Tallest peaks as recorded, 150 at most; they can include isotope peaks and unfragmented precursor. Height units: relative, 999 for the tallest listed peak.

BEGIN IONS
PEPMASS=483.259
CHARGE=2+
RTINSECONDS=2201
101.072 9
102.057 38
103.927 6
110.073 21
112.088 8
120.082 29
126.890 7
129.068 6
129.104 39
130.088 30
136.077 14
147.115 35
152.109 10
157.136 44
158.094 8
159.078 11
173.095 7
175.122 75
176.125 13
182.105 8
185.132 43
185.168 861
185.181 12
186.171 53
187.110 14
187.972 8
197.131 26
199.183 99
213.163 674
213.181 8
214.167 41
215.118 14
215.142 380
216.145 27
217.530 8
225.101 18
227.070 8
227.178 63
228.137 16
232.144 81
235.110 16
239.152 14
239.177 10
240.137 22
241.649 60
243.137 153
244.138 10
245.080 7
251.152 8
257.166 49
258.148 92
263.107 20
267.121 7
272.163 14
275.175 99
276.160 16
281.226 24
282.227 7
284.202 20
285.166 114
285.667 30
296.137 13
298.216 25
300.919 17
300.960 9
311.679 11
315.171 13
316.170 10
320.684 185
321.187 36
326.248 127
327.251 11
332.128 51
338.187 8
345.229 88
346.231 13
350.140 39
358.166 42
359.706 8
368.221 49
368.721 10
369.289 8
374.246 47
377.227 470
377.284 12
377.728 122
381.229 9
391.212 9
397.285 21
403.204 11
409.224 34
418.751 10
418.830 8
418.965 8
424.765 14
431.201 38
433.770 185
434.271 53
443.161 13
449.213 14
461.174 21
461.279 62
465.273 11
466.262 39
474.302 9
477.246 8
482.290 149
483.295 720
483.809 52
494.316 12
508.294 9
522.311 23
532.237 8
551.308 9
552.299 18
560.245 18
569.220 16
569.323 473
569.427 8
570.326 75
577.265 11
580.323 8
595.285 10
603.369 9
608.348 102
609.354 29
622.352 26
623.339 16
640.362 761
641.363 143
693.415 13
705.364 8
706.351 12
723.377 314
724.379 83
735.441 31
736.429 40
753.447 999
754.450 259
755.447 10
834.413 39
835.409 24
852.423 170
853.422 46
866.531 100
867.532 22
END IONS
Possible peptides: {"LEDFSVQK": "99%"}
Modifications: none
Molecular formula: C43H68N10O15
Monoisotopic mass: 964.4866 Da
Share of listed intensity explained: 19%
Bond coverage: 7 of 7
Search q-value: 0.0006
Order not fixed by the main ion series: none
Fragment matches: 101.072 [immonium Q], 102.057 [immonium E], 120.082 [immonium F], 129.104 [y1-H2O], 130.088 [y1-NH3], 147.115 [y1], 215.142 [a2], 216.145 [a2 iso1], 243.137 [b2], 244.138 [b2 iso1], 257.166 [y2-H2O], 258.148 [y2-NH3], 275.175 [y2], 358.166 [b3], 374.246 [y3], 461.279 [y4], 608.348 [y5], 609.354 [y5 iso1], 705.364 [y6-H2O], 706.351 [y6-NH3], 723.377 [y6], 724.379 [y6 iso1], 834.413 [y7-H2O], 835.409 [y7-H2O iso1], 852.423 [y7], 853.422 [y7 iso1]

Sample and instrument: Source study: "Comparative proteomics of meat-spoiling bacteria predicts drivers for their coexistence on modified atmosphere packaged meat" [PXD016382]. Sample details: material: bacterial cells; medium: meat simulation medium; time: exponential growth phase. Protease used: trypsin. Fragment spectra were generated by HCD and measured on Q Exactive HF-X.